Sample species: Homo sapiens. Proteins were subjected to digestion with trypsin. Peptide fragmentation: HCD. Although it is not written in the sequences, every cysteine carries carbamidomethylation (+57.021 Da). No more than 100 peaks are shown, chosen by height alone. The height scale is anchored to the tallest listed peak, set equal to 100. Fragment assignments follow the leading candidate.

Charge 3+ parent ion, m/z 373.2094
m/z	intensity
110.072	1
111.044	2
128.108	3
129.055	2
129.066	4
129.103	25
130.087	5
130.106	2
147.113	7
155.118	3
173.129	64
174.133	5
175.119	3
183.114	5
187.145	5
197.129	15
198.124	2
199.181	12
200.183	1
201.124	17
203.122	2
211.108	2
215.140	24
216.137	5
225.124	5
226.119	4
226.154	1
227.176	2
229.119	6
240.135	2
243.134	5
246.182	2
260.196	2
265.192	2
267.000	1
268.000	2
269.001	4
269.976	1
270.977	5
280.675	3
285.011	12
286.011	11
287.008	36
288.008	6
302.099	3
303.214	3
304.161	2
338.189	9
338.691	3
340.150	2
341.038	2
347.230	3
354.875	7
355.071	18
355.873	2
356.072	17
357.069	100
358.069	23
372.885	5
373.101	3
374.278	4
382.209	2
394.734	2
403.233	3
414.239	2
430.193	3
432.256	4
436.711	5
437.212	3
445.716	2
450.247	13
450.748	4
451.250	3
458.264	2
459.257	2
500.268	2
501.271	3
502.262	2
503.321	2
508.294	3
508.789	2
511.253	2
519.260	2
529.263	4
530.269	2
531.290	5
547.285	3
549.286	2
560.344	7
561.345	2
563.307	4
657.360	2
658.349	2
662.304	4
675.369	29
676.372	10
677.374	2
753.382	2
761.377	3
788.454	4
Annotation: 147.113 (y1), 246.182 (y2), 503.321 (y4), 560.344 (y5), 280.675 (y5(2+)), 675.369 (y6), 338.189 (y6(2+)), 788.454 (y7), 394.734 (y7(2+)), 459.257 (y8(2+)), 508.789 (y9(2+)), 201.124 (b2), 129.103 (y1-H2O), 130.087 (y1-NH3), 657.360 (y6-H2O), 658.349 (y6-NH3), 450.247 (y8-H2O(2+)), 183.114 (b2-H2O), 173.129 (a2), 302.099 (int(N[Deamidated]GE)), 414.239 (int(GEKV)), 430.193 (int(N[Deamidated]GEK)), 130.106 (y1-H2O iso1), 174.133 (a2 iso1), 338.691 (y6(2+) iso1), 450.748 (y8-H2O(2+) iso1), 451.250 (y8-H2O(2+) iso2), 561.345 (y5 iso1), 676.372 (y6 iso1), 677.374 (y6 iso2)
Peptide candidates:
1. TVEIN[Deamidated]GEKVK | high, 99%
Formula: C48H84N12O18 | Theoretical neutral mass: 1116.6027 Da | Mass error: +3.3 ppm | Share of listed intensity explained: 35% | Cleavages seen: 8 of 9 | Neutral mass: 1116.606 Da | Residues whose order the peaks leave open: E7-K8